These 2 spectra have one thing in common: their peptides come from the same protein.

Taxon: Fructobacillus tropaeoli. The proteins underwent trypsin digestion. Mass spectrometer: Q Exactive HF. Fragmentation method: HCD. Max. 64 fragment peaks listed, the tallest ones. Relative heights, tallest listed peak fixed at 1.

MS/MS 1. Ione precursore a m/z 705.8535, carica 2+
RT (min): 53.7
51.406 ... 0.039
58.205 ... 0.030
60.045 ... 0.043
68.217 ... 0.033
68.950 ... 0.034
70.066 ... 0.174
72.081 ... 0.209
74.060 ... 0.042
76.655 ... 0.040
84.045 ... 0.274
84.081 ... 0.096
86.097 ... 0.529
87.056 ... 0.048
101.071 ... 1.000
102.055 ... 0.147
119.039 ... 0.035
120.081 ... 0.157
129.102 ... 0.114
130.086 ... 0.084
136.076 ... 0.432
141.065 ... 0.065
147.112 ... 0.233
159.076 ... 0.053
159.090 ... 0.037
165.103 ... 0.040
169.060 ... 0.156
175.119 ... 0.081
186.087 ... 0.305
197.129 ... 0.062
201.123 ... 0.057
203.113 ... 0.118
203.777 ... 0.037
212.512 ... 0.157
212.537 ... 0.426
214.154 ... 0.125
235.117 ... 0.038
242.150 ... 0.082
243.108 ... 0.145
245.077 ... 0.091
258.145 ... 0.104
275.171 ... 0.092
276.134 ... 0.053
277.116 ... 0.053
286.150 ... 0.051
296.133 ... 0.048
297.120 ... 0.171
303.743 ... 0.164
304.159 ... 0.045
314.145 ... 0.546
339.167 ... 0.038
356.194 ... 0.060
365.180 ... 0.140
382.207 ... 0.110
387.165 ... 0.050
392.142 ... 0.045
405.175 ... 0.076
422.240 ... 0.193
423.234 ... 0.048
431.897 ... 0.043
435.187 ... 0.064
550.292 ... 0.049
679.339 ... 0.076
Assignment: ANQLSAFEQFQK
Confidence in the match: 0.99
Labelled peaks:
| m/z | ion |
|---|---|
| 60.045 | imm(S) |
| 84.045 | imm(E-H2O) |
| 84.081 | imm(K-NH3) |
| 86.097 | imm(L/I) |
| 87.056 | imm(N) |
| 101.071 | imm(Q) |
| 102.055 | imm(E) |
| 120.081 | imm(F) |
| 129.102 | y1-H2O |
| 130.086 | y1-NH3 |
| 147.112 | y1 |
| 169.060 | b2-NH3 |
| 186.087 | b2 |
| 258.145 | y2-NH3 |
| 275.171 | y2 |
| 286.150 | a3 |
| 296.133 | b3-H2O |
| 297.120 | b3-NH3 |
| 314.145 | b3 |
| 356.194 | int NQL |
| 387.165 | int FEQ-H2O |
| 405.175 | int FEQ |
| 422.240 | y3 |
| 435.187 | int SAFE |
| 550.292 | y4 |
| 679.339 | y5 |

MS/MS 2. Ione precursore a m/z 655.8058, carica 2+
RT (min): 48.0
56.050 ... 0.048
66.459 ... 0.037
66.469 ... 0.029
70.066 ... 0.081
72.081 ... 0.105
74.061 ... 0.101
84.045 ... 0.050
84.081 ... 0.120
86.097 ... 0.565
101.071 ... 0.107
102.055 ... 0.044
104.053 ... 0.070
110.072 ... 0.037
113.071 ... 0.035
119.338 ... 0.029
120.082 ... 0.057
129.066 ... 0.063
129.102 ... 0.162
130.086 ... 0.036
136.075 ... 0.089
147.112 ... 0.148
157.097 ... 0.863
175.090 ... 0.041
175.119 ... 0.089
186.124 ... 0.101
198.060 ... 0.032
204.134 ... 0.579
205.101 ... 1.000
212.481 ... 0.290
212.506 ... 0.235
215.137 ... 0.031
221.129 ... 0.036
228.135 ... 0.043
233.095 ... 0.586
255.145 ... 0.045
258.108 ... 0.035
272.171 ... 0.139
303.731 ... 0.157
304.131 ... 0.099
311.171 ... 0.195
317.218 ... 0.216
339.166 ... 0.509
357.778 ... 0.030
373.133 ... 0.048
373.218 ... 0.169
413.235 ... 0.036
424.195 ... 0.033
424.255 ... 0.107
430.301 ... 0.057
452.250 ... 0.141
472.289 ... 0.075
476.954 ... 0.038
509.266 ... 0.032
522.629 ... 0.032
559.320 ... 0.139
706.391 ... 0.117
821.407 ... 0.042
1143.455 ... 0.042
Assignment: TMAGEDFSVTPR
Confidence in the match: 0.99
Labelled peaks:
| m/z | ion |
|---|---|
| 70.066 | imm(P) |
| 72.081 | imm(V) |
| 74.061 | a1 |
| 84.045 | imm(E-H2O) |
| 102.055 | imm(E) |
| 104.053 | imm(M) |
| 120.082 | imm(F) |
| 175.119 | y1 |
| 205.101 | a2 |
| 233.095 | b2 |
| 255.145 | y2-NH3 |
| 258.108 | int AGE |
| 272.171 | y2 |
| 304.131 | b3 |
| 373.133 | int AGED |
| 373.218 | y3 |
| 472.289 | y4 |
| 559.320 | y5 |
| 706.391 | y6 |
| 821.407 | y7 |

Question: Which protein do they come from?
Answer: Type I restriction enzyme endonuclease subunit (R53137_KAKDMLNK_01138, A0ABM9MXR0).

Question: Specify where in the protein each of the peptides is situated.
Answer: ANQLSAFEQFQK (158-169), TMAGEDFSVTPR (758-769).

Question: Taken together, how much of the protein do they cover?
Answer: 24 of its 1004 residues (2%).